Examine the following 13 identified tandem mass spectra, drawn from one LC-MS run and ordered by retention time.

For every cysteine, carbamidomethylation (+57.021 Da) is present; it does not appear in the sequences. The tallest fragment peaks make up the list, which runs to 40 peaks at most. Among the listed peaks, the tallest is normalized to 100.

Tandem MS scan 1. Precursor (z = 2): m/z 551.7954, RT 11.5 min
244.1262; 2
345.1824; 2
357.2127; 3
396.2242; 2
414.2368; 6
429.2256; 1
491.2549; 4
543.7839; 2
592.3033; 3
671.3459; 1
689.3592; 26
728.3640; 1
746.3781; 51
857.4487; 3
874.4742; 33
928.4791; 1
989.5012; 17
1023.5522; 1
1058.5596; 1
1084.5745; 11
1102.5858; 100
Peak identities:
345.1824 y_6^2
357.2127 b_3
396.2242 b_4-H2O
414.2368 b_4
429.2256 y_8-NH3^2
491.2549 y_4
592.3033 y_5
671.3459 y_6-H2O
689.3592 y_6
728.3640 y_7-H2O
746.3781 y_7
857.4487 y_8-NH3
874.4742 y_8
928.4791 b_9
989.5012 y_9
1102.5858 p
Hits:
1. LDKGPTSQTR	confident, 99%
Calculated monoisotopic mass: 1101.5778 Da
Precursor error: -1.4 ppm
Order not shown by the fragments: S7-T9

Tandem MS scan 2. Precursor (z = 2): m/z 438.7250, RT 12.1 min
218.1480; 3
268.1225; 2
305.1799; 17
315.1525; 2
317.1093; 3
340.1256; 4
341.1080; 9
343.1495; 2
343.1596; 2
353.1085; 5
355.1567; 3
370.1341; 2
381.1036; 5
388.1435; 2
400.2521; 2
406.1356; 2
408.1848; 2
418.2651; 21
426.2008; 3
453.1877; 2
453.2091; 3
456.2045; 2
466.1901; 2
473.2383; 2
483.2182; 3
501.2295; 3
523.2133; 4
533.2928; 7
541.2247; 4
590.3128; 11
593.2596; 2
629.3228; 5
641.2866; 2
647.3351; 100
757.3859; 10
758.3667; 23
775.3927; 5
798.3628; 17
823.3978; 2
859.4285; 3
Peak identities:
218.1480 y_2
305.1799 y_3
343.1596 int(GGDL)
400.2521 y_4-H2O
418.2651 y_4
533.2928 y_5
590.3128 y_6
629.3228 y_7-H2O
641.2866 b_7-H2O
647.3351 y_7
757.3859 y_8-H2O
758.3667 y_8-NH3
775.3927 y_8
Hits:
1. TQGGDLSAK	confident, 99%
Calculated monoisotopic mass: 875.4349 Da
Precursor error: +0.7 ppm
Order not shown by the fragments: A8-K9

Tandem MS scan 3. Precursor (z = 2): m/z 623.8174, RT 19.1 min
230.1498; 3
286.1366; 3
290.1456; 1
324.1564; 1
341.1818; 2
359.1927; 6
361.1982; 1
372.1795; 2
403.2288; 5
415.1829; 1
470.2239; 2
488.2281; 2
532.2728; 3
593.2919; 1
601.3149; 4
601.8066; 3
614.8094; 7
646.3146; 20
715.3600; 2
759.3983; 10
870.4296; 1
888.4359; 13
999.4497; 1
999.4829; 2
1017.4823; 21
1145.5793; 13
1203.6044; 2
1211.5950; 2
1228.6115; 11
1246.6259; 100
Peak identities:
341.1818 b_4-H2O
359.1927 b_4
403.2288 y_3
470.2239 b_5-H2O
488.2281 b_5
601.3149 b_6
614.8094 p-H2O^2
646.3146 y_5
759.3983 y_6
870.4296 y_7-H2O
888.4359 y_7
1246.6259 p
Hits:
1. SIASELQDEVR	fairly confident, 90%
Calculated monoisotopic mass: 1245.6201 Da
Precursor error: +0.1 ppm
Order not shown by the fragments: S1-S4, Q7-D8, E9-R11

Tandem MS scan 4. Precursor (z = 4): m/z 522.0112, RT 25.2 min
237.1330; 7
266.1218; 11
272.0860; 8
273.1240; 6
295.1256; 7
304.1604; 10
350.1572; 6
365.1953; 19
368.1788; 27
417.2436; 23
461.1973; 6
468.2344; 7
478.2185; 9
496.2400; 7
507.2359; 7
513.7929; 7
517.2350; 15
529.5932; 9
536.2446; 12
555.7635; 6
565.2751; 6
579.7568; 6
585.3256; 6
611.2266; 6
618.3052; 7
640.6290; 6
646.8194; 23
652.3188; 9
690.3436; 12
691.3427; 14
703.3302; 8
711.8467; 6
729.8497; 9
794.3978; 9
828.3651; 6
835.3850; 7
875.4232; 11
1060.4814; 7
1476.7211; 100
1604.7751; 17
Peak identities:
237.1330 int(VH)
266.1218 int(HQ)
304.1604 y_2
365.1953 int(VHQ)
417.2436 y_3
618.3052 y_11^2
646.8194 y_12^2
690.3436 y_6
729.8497 y_14-H2O^2
875.4232 y_8
1476.7211 y_14
1604.7751 y_15
Hits:
1. IMVHQPSGGFRGQASDIER	fairly confident, 90%
Calculated monoisotopic mass: 2084.0222 Da
Precursor error: -3.1 ppm
Order not shown by the fragments: I1-H4, P6-S7, G9-R11, G12-Q13, A14-D16, E18-R19

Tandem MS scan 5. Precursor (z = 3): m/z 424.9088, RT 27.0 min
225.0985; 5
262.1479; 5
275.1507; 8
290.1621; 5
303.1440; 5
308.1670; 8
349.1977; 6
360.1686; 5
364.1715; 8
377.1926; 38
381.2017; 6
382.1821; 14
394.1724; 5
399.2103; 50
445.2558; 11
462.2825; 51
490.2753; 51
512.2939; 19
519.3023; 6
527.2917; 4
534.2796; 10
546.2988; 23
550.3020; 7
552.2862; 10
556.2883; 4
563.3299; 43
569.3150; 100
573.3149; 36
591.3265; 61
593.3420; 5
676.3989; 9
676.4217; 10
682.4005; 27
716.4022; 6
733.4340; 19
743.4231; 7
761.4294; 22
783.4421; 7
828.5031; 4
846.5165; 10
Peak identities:
225.0985 int(HS)
262.1479 y_2
303.1440 b_2-NH3
349.1977 a_3
360.1686 b_3-NH3
377.1926 b_3
381.2017 y_3-H2O
382.1821 y_3-NH3
399.2103 y_3
462.2825 a_4
490.2753 b_4
512.2939 y_4
550.3020 y_10-NH3^2
552.2862 y_5-NH3
563.3299 a_5
569.3150 y_5
573.3149 b_5-H2O
591.3265 b_5
682.4005 y_6
733.4340 a_7
743.4231 b_7-H2O
761.4294 b_7
783.4421 y_7
Hits:
1. RYGLTLGIHSR	confident, 99%
Calculated monoisotopic mass: 1271.7099 Da
Precursor error: -4.1 ppm
Order not shown by the fragments: R1-G3, S10-R11

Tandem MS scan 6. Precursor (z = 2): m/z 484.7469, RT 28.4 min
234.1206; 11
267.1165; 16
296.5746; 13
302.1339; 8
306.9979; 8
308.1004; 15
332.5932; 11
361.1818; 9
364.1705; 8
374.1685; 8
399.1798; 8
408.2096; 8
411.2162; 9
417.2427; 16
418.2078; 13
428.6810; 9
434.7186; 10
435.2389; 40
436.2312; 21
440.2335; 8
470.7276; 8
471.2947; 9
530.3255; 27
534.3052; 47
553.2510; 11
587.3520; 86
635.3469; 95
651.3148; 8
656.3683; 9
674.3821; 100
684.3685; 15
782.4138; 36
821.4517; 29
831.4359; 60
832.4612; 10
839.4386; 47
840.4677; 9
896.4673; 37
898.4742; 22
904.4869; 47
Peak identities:
267.1165 a_2
417.2427 y_3
530.3255 y_4
587.3520 y_5
656.3683 y_6-H2O
674.3821 y_6
821.4517 y_7
Hits:
1. M[+15.9949]FSGIIER	confident, 99%
Calculated monoisotopic mass: 967.4797 Da
Precursor error: -0.5 ppm
Order not shown by the fragments: I6-R8
Likely co-fragmented peptide: AGGFTVYPR [z=2] - y_4 534.3052, y_5 635.3469, y_6 782.4138, y_7 839.4386, y_8 896.4673

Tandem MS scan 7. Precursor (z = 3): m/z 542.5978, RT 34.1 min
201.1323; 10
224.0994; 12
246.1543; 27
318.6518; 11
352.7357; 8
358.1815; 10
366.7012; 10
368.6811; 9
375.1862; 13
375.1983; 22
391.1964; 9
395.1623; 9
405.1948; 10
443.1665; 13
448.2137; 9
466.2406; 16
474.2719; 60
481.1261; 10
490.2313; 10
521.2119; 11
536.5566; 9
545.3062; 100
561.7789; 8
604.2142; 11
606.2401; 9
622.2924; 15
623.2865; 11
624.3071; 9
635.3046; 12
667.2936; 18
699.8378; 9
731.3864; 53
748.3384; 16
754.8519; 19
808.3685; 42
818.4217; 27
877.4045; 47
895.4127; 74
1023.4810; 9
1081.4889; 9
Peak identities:
246.1543 y_2
375.1983 y_3
448.2137 b_9^2
474.2719 y_4
545.3062 y_5
622.2924 b_7
635.3046 y_11^2
731.3864 y_6
754.8519 y_14-H2O^2
808.3685 b_8
818.4217 y_7
877.4045 b_9-H2O
895.4127 b_9
1081.4889 b_10
Hits:
1. VEGAHGAWSWAVEAR	confident, 99%
Calculated monoisotopic mass: 1624.7746 Da
Precursor error: -1.9 ppm
Order not shown by the fragments: V1-A4, H5-A7, A14-R15

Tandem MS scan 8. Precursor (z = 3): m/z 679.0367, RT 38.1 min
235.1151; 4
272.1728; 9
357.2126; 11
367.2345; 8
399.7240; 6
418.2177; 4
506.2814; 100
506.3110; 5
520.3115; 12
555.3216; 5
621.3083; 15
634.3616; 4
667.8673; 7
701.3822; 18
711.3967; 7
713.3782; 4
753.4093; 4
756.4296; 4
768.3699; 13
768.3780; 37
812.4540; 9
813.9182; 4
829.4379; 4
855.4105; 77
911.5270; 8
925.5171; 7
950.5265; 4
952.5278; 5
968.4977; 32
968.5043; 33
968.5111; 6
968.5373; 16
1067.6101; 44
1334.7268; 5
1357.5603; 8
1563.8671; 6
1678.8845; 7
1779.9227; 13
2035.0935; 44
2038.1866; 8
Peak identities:
272.1728 y_2
357.2126 b_4
367.2345 int(PLGV)
399.7240 b_8^2
506.2814 y_4
621.3083 y_5
634.3616 b_13^2
667.8673 y_12^2
701.3822 b_7
768.3780 y_6
855.4105 y_7
911.5270 b_9
950.5265 b_10-H2O
968.4977 y_8
968.5373 b_10
1067.6101 b_11
1334.7268 y_12
1563.8671 y_14
1678.8845 y_15
1779.9227 y_16
2035.0935 p
Hits:
1. AALTDKTPLGVISFDPHPR	confident, 99%
Calculated monoisotopic mass: 2034.0898 Da
Precursor error: -0.8 ppm
Order not shown by the fragments: A1-L3, K6-T7, P16-H17, P18-R19

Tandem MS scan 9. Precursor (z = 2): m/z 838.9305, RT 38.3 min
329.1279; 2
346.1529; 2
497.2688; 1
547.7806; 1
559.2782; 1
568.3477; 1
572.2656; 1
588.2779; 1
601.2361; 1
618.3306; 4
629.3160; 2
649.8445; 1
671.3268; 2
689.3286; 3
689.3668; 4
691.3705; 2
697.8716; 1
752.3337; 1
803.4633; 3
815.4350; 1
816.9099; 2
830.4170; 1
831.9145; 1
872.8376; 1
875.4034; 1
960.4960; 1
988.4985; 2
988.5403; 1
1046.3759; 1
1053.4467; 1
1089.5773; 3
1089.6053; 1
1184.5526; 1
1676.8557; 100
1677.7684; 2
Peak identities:
329.1279 b_3-NH3
346.1529 b_3
588.2779 b_5
618.3306 y_6
671.3268 b_6-H2O
689.3286 b_6
689.3668 y_7
830.4170 p-NH3^2
875.4034 b_7
960.4960 a_8
988.4985 b_8
988.5403 y_9
1089.5773 y_10
1676.8557 p
Hits:
1. KGCLETWIAGPAFAR	fairly confident, 90%
Calculated monoisotopic mass: 1675.8504 Da
Precursor error: -2.4 ppm
Order not shown by the fragments: K1-C3, L4-E5, G10-R15

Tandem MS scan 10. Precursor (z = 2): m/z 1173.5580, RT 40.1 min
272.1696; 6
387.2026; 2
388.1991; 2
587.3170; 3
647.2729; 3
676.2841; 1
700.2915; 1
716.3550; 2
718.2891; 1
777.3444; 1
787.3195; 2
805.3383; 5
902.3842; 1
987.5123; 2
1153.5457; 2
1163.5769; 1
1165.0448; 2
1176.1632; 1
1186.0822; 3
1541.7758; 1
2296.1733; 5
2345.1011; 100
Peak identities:
272.1696 y_2
387.2026 y_3
587.3170 y_5
647.2729 b_5
700.2915 b_6-H2O
716.3550 y_6
777.3444 a_7
787.3195 b_7-H2O
805.3383 b_7
902.3842 b_8
987.5123 y_9
1165.0448 p-NH3^2
1541.7758 y_15
Hits:
1. WTETEASPLSAGESAIETVDPR	fairly confident, 90%
Calculated monoisotopic mass: 2345.1023 Da
Precursor error: -0.4 ppm
Order not shown by the fragments: W1-E5, A6-S7, L9-E13, S14-I16, T18-V19, P21-R22

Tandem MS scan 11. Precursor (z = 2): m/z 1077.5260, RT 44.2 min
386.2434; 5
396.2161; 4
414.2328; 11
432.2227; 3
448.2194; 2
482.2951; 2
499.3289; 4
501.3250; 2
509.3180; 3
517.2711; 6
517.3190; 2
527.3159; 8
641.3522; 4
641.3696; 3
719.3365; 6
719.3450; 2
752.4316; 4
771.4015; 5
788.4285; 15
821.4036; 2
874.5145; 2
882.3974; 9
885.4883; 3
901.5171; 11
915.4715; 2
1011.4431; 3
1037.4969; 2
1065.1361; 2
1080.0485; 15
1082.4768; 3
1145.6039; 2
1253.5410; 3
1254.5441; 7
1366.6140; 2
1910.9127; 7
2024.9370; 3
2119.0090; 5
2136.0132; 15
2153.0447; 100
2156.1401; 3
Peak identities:
386.2434 a_5
414.2328 b_5
432.2227 int(GINF)
509.3180 b_6-H2O
517.2711 y_4
527.3159 b_6
641.3696 b_7
719.3365 y_6
771.4015 b_8-NH3
788.4285 b_8
882.3974 y_7
901.5171 b_9
1011.4431 y_8
1082.4768 y_9
1253.5410 y_11
1366.6140 y_12
1910.9127 y_17
Hits:
1. SGVLGINFLGNAEYSDNDLR	confident, 99%
Calculated monoisotopic mass: 2153.0389 Da
Precursor error: -0.7 ppm
Order not shown by the fragments: S1-V3, L4-G5, G10-N11, S15-D16, N17-R20

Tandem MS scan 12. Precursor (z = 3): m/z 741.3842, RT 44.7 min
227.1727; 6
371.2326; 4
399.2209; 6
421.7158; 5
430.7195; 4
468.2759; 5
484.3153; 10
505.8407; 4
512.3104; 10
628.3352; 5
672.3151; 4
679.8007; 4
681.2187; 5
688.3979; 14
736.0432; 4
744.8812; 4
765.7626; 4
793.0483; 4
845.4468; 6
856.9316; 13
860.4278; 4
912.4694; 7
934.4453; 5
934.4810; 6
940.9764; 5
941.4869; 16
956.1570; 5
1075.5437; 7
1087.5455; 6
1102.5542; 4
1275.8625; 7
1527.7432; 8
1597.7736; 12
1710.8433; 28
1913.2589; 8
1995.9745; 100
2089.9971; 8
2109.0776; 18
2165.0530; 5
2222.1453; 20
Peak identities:
227.1727 b_2
371.2326 y_3-H2O
399.2209 b_4
512.3104 b_5
688.3979 y_5
912.4694 y_15^2
940.9764 y_16^2
1597.7736 y_13
1710.8433 y_14
1995.9745 y_17
2109.0776 y_18
2222.1453 p
Hits:
1. LLDGLIADHPDNPYLWELK	fairly confident, 90%
Calculated monoisotopic mass: 2221.1419 Da
Precursor error: -5.0 ppm
Order not shown by the fragments: A7-Y14, L15-K19

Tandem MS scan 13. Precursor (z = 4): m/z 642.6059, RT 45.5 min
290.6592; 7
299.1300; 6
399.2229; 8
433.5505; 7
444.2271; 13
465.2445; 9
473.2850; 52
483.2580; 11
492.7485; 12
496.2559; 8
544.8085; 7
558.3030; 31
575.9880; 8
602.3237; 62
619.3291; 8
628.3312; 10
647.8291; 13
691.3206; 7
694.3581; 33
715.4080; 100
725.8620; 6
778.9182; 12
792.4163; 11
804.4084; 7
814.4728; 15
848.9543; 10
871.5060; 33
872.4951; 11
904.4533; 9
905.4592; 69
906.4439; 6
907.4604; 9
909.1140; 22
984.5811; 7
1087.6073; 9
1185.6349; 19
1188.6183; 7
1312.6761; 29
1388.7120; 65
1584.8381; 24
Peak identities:
399.2229 y_8-NH3^2
444.2271 b_13^3
473.2850 y_5
483.2580 int(PLASGG)
492.7485 b_9-H2O^2
558.3030 b_10^2
602.3237 y_6
628.3312 b_12-H2O^2
691.3206 b_6
694.3581 b_14^2
715.4080 y_7
792.4163 b_16^2
804.4084 b_7
814.4728 y_8
848.9543 b_17^2
871.5060 y_9
905.4592 b_8
984.5811 y_10
1188.6183 b_25-NH3^2
1312.6761 b_13-H2O
Hits:
1. NARPHDLTPLASGGPVLGVLEIAGGR	fairly confident, 90%
Calculated monoisotopic mass: 2566.3980 Da
Precursor error: -1.4 ppm
Order not shown by the fragments: N1-D6, P9-L10, A11-G13, P15-V16, I22-R26

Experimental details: Sample: Caulobacter vibrioides NA1000. Conditions of this sample: strain: NA1000; material: whole cells. Proteins were digested with trypsin. The instrument used was timsTOF Pro.